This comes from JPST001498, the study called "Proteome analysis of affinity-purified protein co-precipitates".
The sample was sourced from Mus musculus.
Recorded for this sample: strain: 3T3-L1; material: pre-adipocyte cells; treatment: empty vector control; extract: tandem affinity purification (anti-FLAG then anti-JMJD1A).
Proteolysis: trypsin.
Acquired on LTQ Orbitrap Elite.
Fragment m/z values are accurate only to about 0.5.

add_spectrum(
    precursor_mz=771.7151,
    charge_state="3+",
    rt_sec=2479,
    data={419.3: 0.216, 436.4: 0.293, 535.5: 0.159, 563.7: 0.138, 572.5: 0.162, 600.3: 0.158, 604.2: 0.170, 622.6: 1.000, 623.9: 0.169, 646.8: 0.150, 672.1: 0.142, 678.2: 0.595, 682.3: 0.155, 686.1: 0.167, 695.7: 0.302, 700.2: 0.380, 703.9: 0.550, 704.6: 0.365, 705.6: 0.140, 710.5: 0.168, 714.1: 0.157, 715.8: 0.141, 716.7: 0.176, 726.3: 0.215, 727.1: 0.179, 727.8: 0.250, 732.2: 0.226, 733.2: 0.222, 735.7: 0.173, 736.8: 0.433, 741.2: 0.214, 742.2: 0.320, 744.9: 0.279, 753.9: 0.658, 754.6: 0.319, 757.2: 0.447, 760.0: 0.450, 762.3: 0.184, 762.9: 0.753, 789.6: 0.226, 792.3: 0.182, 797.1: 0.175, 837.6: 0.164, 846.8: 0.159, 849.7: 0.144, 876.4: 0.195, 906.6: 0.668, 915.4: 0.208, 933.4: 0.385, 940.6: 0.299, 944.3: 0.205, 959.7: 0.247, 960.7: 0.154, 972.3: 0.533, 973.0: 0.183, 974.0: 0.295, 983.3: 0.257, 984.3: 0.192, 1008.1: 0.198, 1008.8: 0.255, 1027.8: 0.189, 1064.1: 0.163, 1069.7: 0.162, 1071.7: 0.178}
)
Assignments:
mz,ion
436.4,y4
535.5,y5 +V
622.6,y6 +S
735.7,y7 +L
849.7,y9 +GG
906.6,y10 +G
1069.7,y11 +Y
678.2,y14^2 +PST
915.4,y18^2
972.3,y20^2 +GG
1064.1,y22^2 +LA
959.7,b10
846.8,b18^2
983.3,b21^2 +SVS
419.3,y4-NH3
695.7,b14-H2O^2
572.5,b7 or b12^2
960.7,b10 isotope
Putative peptide: SVLAGGSC[+57.0215]RAPSTYGGGLSVSSSR [very strong]
Modified residues: carbamidomethylation on C8; Monoisotopic mass: 2312.1179 Da; Mass error: +2.4 ppm; Share of listed intensity explained: 32%; Cleavages seen: 12 of 23; From protein: Keratin, type I cytoskeletal 14 (KRT14, P02533); Location: 33-56; Taxon: Homo sapiens; Precursor neutral mass: 2312.123 Da; Termini: one end was not made by the enzyme; Order taken from the database: S1-V2, L3-A4, S7-A10, P11-T13, S22-R24